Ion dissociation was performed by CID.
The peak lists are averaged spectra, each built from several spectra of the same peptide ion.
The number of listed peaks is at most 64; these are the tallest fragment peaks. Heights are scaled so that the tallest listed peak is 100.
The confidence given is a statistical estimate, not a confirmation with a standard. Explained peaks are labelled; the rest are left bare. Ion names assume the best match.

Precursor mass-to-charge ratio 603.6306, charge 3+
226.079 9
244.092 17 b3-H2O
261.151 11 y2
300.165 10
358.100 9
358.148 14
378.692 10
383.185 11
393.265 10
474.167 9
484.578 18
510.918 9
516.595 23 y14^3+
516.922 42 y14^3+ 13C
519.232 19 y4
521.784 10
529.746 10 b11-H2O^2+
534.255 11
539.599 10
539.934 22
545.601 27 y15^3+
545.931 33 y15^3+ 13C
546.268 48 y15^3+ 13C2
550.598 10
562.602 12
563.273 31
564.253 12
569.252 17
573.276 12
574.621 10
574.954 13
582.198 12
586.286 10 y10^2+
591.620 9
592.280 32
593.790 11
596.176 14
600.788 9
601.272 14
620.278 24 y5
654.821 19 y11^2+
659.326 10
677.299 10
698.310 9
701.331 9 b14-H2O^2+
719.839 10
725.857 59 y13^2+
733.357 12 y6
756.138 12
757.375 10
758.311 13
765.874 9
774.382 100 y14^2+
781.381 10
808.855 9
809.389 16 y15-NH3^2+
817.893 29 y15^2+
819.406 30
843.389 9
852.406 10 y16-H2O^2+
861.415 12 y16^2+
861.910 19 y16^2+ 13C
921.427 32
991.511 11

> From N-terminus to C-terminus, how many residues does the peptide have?
The peptide has 17 residues.

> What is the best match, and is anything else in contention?
* SSSPAAHHLSTLTEENK 99%